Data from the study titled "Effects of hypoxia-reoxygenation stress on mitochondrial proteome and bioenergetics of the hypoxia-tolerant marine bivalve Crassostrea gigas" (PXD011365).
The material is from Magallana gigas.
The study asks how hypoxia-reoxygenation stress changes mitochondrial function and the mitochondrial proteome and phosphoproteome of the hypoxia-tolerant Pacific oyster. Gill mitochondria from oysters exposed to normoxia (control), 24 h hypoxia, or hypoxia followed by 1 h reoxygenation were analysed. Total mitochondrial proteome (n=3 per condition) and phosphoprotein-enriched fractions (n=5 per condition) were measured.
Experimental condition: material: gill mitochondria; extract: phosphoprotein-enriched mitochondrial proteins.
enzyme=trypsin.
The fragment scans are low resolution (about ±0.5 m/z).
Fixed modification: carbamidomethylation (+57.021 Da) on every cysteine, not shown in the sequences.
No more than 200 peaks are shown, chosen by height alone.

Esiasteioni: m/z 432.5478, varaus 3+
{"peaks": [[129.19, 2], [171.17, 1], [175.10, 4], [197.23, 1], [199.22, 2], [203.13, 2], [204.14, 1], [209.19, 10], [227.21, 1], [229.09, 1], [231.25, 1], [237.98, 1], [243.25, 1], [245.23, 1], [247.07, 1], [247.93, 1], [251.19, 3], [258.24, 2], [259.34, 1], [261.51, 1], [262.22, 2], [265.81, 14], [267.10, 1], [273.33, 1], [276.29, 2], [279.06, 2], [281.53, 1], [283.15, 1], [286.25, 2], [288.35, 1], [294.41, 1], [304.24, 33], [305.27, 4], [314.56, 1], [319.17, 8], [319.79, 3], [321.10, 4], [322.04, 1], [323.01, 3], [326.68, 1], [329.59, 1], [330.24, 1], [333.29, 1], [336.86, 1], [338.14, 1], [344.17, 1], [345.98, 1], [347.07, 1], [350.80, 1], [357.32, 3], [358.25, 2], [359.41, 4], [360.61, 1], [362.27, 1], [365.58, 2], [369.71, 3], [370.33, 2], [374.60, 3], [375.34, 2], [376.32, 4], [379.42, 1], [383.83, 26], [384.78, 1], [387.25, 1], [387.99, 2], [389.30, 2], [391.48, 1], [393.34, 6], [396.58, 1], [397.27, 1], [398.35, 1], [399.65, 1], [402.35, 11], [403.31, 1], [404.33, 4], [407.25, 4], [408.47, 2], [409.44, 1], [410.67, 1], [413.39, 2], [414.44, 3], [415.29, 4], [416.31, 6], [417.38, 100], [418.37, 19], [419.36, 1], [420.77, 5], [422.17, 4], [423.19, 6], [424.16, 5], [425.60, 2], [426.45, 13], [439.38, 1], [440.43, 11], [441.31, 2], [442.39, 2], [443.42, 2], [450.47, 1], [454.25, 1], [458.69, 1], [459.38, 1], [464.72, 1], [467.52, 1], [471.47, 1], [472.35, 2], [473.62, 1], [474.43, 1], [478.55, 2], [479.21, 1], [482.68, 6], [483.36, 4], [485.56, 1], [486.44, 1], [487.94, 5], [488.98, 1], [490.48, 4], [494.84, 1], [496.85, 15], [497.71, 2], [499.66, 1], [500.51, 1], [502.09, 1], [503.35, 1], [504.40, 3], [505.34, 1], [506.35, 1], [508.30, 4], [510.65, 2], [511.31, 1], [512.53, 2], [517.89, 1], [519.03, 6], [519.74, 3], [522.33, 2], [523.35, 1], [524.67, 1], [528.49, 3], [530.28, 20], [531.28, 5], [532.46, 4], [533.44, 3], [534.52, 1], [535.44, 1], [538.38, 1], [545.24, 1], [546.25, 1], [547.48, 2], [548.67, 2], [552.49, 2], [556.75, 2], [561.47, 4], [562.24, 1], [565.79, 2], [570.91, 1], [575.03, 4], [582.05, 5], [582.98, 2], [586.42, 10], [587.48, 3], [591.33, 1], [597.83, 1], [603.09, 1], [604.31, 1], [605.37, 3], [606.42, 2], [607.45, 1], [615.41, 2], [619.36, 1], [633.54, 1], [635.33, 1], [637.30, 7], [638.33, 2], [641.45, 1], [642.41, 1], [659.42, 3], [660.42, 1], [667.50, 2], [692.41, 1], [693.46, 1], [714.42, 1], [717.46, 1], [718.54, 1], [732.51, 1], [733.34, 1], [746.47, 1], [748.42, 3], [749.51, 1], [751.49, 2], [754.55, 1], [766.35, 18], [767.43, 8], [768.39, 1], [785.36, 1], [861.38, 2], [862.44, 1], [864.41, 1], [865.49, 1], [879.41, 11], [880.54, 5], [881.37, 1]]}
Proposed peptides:
1. FKDMDELIER, 99%
PTMs: none | Elemental formula: C56H90N14O19S | Calculated mass: 1294.6227 Da | Backbone bonds with an ion: 6 of 9
Ion assignments: [(417.38, "y3"), (304.24, "y2"), (383.83, "b6^2 or y9^3"), (530.28, "y4"), (418.37, "y3 M+1"), (766.35, "b6"), (496.85, "b8^2"), (265.81, "y4^2"), (440.43, "b7^2"), (879.41, "b7"), (209.19, "y3^2"), (767.43, "b6 M+1"), (319.17, "b5^2"), (637.30, "b5"), (531.28, "y4 M+1"), (880.54, "b7 M+1"), (175.10, "y1"), (659.42, "y5"), (638.33, "b5 M+1"), (276.29, "b2"), (660.42, "y5 M+1")]